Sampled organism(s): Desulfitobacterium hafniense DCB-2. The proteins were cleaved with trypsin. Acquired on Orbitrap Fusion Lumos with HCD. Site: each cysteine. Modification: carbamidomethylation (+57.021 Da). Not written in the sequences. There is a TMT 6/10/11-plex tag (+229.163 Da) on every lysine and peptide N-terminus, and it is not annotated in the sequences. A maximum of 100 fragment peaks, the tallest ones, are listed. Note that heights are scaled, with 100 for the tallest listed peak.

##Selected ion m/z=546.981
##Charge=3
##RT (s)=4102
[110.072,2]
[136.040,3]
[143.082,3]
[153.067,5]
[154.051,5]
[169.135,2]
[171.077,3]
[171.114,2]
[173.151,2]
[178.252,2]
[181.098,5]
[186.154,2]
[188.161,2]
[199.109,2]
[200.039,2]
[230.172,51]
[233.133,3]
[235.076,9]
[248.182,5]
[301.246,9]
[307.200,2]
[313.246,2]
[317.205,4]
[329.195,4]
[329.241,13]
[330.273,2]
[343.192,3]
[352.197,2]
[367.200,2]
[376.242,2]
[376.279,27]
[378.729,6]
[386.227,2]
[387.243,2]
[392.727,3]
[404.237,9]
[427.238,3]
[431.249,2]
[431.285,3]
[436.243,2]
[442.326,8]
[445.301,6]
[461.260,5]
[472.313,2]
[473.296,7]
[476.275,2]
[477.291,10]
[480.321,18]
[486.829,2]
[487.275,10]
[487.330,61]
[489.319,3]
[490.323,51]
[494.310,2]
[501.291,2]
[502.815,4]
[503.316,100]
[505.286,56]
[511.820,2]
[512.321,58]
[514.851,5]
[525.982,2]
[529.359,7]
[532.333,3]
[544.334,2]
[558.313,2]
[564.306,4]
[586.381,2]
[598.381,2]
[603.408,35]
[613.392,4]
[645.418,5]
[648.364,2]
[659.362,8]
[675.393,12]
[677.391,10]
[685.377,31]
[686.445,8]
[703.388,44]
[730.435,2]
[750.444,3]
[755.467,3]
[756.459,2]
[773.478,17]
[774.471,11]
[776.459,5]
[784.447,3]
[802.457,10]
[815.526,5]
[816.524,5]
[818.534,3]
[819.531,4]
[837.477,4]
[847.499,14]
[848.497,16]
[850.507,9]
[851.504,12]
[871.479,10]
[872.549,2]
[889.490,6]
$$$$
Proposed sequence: SSTPTVSM[Oxidation]LNK
P(correct): 0.99
Theoretical neutral mass: 1637.9064 Da | Cleavages seen: 9 of 10 | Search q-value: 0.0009 | Species: Desulfitobacterium hafniense | Measured neutral mass: 1637.921 Da | Stretches of unproven order: P4-T5
Peak assignments: {"b3": 505.286, "tag ion": 230.172, "y2": 490.323, "b5": 703.388, "y3": 603.408, "b5-18": 685.377, "y1": 376.279, "y5-64": 773.478, "a5": 675.393, "b6": 802.457, "b3-18": 487.275, "a3": 477.291, "b7-18": 871.479, "b2": 404.237, "y4-64": 686.445, "y2-17": 473.296, "b7": 889.490, "b1": 317.205, "y5": 837.477, "b6-18": 784.447, "y4": 750.444, "y3-17": 586.381, "a2": 376.242, "b2-18": 386.227, "y6-64": 872.549, "y2-18": 472.313}